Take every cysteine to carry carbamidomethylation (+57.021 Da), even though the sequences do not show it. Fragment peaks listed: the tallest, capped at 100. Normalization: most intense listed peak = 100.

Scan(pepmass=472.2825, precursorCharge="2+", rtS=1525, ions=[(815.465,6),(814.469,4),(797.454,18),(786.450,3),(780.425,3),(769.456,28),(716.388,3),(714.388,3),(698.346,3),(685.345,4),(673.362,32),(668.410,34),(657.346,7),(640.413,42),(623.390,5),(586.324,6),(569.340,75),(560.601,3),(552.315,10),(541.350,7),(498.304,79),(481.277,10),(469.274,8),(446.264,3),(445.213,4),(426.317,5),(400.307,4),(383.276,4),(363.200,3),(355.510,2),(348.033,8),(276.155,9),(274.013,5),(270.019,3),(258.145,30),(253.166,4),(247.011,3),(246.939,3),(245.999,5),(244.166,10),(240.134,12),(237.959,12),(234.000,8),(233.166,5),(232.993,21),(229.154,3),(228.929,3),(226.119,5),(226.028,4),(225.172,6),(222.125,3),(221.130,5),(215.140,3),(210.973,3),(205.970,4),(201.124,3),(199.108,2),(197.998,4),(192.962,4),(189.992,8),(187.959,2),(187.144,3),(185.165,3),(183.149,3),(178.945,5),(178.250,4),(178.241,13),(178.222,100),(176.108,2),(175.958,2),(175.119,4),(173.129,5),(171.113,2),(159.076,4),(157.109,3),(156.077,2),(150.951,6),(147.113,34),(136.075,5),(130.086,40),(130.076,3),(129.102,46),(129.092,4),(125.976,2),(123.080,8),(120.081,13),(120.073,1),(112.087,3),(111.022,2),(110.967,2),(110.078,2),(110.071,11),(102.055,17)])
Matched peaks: 102.06: immonium E | 112.09: immonium R-NH3 | 129.10: y1-H2O | 130.09: y1-NH3 | 147.11: y1 | 253.17: b2-NH3 | 258.15: y2-H2O | 276.16: y2 | 383.28: b3 | 446.26: y4 | 481.28: b4-NH3 | 498.30: b4 | 552.32: b5-NH3 | 569.34: b5 | 640.41: a6 | 657.35: y6-NH3 | 668.41: b6 | 769.46: a7 | 780.43: b7-NH3 | 797.45: b7
Peptide: RILDAVEK - 98%
Theoretical neutral mass: 942.5498 Da | Precursor mass error: +0.7 ppm | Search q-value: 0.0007 | Measured neutral mass: 942.550 Da | Order not fixed by the main ion series: R1-L3

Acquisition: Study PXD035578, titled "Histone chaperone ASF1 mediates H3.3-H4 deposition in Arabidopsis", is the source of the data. Taxon: Arabidopsis thaliana. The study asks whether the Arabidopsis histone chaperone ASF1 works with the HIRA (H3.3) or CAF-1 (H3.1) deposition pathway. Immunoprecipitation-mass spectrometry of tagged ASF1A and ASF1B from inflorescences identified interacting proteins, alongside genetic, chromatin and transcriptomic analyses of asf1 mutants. Co-immunoprecipitation of epitope-tagged ASF1 from young inflorescences; urea digestion with Lys-C and trypsin; C18 desalting; 140 min nano-LC gradient on an in-house ReproSil C18 column; Orbitrap Fusion/Lumos MS/MS. Recorded for this sample: strain: Col-0; method: IP-MS, 140 min gradient, Orbitrap. Cleaved with trypsin. Spectra were acquired by HCD fragmentation.